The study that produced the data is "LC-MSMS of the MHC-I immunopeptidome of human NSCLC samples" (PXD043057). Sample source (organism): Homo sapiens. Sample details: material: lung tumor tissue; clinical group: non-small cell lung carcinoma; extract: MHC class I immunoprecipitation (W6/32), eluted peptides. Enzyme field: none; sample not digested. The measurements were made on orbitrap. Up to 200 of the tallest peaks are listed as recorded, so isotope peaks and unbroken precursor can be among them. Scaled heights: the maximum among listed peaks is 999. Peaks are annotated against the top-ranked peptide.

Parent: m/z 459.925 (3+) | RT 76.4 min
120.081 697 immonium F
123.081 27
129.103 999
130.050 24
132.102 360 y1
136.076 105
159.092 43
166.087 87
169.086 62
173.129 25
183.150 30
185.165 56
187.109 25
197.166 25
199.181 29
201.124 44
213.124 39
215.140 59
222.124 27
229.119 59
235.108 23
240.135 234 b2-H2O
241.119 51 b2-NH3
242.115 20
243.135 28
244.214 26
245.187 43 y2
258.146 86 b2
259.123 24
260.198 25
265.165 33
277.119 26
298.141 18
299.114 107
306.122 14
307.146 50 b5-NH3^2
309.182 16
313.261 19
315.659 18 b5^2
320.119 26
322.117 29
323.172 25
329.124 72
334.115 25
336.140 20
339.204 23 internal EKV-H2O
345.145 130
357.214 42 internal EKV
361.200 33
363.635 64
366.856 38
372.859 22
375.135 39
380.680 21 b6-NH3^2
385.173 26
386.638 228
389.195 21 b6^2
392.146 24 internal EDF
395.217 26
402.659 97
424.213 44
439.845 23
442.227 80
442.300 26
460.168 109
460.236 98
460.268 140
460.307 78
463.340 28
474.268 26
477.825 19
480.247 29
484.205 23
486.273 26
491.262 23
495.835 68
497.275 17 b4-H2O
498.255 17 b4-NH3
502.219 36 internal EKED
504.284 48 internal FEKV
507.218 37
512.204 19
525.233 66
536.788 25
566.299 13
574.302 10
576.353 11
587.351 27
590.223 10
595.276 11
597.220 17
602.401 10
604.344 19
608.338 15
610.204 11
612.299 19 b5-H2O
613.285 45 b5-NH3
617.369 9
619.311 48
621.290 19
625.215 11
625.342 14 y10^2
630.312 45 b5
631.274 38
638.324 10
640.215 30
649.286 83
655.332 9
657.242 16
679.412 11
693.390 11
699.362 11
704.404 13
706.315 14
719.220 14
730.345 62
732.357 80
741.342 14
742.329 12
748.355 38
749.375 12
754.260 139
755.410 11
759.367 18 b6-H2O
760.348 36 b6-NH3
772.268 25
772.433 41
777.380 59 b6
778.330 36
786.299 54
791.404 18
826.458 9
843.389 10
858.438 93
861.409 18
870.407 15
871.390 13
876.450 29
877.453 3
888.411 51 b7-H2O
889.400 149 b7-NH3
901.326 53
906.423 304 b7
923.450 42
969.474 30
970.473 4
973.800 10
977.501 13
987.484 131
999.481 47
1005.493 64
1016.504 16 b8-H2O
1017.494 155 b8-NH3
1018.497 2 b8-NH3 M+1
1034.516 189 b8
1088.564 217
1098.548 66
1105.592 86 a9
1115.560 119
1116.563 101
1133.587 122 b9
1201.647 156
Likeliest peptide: KEKEDFEKVIL, 99%
Molecular formula: C63H104N14O20; Theoretical neutral mass: 1376.7551 Da; Matched intensity: 33%; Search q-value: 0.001; Observed mass: 1376.753 Da; Residues the ladder does not order: K3-D5